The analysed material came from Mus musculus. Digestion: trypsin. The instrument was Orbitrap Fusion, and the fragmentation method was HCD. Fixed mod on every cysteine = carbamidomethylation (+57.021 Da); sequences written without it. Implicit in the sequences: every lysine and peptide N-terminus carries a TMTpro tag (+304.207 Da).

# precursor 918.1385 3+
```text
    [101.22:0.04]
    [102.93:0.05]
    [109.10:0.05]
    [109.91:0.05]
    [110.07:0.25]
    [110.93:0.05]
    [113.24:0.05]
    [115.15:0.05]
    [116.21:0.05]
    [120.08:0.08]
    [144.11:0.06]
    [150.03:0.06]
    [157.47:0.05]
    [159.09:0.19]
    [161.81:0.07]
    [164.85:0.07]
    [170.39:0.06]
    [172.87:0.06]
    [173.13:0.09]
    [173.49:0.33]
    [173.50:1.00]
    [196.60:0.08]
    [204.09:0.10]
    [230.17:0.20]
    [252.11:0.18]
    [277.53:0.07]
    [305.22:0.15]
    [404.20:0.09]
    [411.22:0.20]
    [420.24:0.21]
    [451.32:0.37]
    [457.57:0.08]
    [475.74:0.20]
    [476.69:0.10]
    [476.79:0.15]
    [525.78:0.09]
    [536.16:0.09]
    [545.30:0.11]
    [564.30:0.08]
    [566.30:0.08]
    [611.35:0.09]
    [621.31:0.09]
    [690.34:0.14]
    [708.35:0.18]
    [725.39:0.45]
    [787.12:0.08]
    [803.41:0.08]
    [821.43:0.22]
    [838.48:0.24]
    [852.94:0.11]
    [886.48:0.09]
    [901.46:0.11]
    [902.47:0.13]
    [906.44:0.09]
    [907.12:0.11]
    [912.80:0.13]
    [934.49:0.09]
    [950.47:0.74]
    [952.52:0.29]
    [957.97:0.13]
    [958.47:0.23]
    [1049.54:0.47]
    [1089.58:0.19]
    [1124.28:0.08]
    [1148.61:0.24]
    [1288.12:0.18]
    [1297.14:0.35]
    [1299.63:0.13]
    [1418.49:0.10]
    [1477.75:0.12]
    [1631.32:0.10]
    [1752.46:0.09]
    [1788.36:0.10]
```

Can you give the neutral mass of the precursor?
Computed: 2751.394 Da. Method: (m/z − 1.00728) × 3.

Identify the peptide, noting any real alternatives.
DGSGSIEVVGSGQWHNINCK, probability 0.99

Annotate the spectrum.
b7 at 950.47, b8 at 1049.54, y3 at 725.39, y1 at 451.32, y5 at 952.52, immonium H at 110.07, y4 at 838.48, b9 at 1148.61, b16^2+ iso1 at 958.47, b6 at 821.43, b1 at 420.24, y4-17^2+ at 411.22, y6 at 1089.58, immonium W at 159.09, internal-HN at 252.11, b5 at 708.35, cleaved tag at 305.22, b5-18 at 690.34, b16^2+ at 957.97, b13 at 1477.75, y6^2+ at 545.30, b4 at 621.31, y2 at 611.35, b6-18 at 803.41, b3 at 564.30

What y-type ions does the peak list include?
y1, y2, y3, y4, y5 and y6.

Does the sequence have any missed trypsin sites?
Count: 0.